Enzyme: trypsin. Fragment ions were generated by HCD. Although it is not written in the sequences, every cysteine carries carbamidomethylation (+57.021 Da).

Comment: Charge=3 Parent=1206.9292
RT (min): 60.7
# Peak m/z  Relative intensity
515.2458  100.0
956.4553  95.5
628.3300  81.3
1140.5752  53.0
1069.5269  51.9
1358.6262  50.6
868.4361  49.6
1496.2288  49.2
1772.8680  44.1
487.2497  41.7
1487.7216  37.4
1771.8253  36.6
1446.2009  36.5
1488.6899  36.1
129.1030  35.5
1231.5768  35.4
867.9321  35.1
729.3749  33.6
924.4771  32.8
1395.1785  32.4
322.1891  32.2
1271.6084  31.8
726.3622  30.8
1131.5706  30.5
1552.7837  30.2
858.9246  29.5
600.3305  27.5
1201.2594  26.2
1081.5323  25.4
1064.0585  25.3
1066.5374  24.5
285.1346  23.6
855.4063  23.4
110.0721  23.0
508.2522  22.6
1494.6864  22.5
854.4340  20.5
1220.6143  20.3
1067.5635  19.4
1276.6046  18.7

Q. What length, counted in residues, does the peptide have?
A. 33 amino acid residues.

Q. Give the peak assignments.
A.
y2	322.19
y4	508.25
y6	726.36
y7	855.41
y8	956.46
y9	1069.53
y10	1140.58
y11	1271.61
y12	1358.63
y17	1771.83
y26(2+)	1395.18
y28(2+)	1496.23
y29(2+)	1552.78
b4	515.25
b5	628.33
b6	729.37
b11	1231.58
b15(2+)	867.93
b16(2+)	924.48
b20(2+)	1066.54
y28-17(2+)	1487.72
b15-18(2+)	858.92
a4	487.25
a5	600.33
prec-17(3+)	1201.26
internal FH	285.13
Imm-H	110.07
b15(2+)+i	868.44

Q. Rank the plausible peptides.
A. MVFHITTGSQEFDKLLGGGIESMAITEAFGEFR
Estimated confidence: 99%